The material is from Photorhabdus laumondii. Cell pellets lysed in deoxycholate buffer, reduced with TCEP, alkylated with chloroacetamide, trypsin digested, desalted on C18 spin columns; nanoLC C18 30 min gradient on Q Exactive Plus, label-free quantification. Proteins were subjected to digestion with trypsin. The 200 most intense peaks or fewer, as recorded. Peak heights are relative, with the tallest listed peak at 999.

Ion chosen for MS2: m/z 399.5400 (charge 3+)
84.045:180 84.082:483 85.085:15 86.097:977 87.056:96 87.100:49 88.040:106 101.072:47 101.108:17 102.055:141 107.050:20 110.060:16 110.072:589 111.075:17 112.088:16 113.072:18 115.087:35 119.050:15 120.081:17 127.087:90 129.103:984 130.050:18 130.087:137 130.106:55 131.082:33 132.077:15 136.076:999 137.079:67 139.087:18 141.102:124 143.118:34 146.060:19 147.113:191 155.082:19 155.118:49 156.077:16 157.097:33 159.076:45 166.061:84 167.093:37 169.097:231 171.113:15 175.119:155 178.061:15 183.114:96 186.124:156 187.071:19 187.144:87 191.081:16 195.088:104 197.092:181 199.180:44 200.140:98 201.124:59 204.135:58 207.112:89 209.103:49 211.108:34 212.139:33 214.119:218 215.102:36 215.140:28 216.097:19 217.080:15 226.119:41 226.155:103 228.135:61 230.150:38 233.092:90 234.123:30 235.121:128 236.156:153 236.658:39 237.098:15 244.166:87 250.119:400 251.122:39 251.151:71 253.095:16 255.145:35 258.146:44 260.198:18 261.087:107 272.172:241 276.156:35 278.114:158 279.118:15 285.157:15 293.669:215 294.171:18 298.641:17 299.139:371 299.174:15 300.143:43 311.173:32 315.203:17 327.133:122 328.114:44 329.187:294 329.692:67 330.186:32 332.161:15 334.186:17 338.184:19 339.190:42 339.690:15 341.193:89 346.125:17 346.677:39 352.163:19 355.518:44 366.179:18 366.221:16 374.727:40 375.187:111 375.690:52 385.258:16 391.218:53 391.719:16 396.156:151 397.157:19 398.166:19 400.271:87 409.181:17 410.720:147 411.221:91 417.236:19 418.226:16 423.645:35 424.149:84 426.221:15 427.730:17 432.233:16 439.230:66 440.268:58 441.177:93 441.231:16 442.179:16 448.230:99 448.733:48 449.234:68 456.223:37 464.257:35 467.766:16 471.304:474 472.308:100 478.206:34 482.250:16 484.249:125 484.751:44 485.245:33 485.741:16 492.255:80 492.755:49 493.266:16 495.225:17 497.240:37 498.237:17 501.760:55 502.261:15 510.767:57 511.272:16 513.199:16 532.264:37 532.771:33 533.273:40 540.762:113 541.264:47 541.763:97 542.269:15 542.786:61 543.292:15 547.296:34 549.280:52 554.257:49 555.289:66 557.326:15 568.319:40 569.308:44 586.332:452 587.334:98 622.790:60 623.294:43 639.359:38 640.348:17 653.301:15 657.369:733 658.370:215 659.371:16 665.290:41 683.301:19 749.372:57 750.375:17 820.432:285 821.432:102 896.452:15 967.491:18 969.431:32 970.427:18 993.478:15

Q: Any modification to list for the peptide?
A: Nope.

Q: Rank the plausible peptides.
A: {"VNYYADAKPR": 0.99}

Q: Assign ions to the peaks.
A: y1 = 175.119 | y2 = 272.172 | y4 = 471.304 | y4^2 = 236.156 | y5 = 586.332 | y5^2 = 293.669 | y6 = 657.369 | y6^2 = 329.187 | y7 = 820.432 | y7^2 = 410.720 | y8^2 = 492.255 | b2 = 214.119 | y2-NH3 = 255.145 | y5-H2O = 568.319 | y5-NH3 = 569.308 | y5-NH3^2 = 285.157 | y6-H2O = 639.359 | y6-NH3 = 640.348 | y9-NH3^2 = 540.762 | b2-NH3 = 197.092 | a2 = 186.124 | internal YYA = 398.166 | internal NYY = 441.177 | internal YYAD = 513.199 | immonium K-NH3 = 84.082 | immonium N = 87.056 | immonium D = 88.040 | immonium K = 101.108 | immonium R-NH3 = 112.088 | immonium Y = 136.076 | immonium K-NH3+i = 85.085 | immonium Y+i = 137.079 | y4^2+i = 236.658 | y5^2+i = 294.171 | y6^2+i = 329.692 | y7^2+i = 411.221 | internal NYY+i = 442.179 | y4+i = 472.308 | y8^2+i = 492.755 | y9-NH3^2+i = 541.264 | y5+i = 587.334 | y6+i = 658.370 | y6+2i = 659.371 | y7+i = 821.432

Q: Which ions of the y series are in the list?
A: y1, y2, y4, y5, y6, y7 and y8.

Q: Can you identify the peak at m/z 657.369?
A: The m/z 657.369 peak is y6, meaning the last 6 residues (ADAKPR), charge 1+.

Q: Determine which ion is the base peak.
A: Identity of m/z 136.076: immonium Y - the immonium ion of tyrosine.

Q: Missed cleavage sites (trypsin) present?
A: Zero.